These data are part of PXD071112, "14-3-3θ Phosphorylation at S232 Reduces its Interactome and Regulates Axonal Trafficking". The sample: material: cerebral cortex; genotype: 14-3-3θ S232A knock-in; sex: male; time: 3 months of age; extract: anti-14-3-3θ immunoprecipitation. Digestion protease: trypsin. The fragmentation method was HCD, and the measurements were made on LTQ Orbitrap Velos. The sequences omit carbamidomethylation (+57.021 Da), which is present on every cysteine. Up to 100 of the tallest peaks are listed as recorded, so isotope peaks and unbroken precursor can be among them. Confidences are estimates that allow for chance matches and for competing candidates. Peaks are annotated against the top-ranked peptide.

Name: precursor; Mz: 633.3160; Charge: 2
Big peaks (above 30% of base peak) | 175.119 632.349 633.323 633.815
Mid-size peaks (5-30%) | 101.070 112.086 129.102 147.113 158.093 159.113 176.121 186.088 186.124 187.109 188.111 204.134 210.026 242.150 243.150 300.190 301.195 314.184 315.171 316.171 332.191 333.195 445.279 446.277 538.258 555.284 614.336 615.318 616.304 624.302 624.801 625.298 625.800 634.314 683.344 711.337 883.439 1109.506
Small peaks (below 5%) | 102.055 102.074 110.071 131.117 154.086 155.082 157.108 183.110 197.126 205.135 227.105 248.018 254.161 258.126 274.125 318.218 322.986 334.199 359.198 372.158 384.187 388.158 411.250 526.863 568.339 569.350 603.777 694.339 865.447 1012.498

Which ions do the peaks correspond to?
175.119 is y1+, 555.284 is y5+, 683.344 is y7+, 883.439 is y9+, 1012.498 is y10+, 1109.506 is y11+, 254.161 is b2+, 711.337 is b7+, 865.447 is b9+, 157.108 is y1-H2O+, 158.093 is y1-NH3+, 384.187 is y3-NH3+, 538.258 is y5-NH3+, 694.339 is b7-NH3+, 624.302 is prec-H2O++, 624.801 is prec-NH3++, 633.323 is prec++, 102.055 is immonium E, 112.086 is immonium R-NH3, 176.121 is y1+ isotope, 625.298 is prec-NH3++ isotope, 625.800 is prec-NH3++ 2nd isotope, 633.815 is prec++ isotope, 634.314 is prec++ 2nd isotope

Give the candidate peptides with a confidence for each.
1. RPEAEGAPGPER: 0.99

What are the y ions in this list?
y1, y5, y7, y9, y10 and y11.

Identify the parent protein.
OTU domain-containing protein 7A (Otud7a, Q8R554), residues 698 to 709.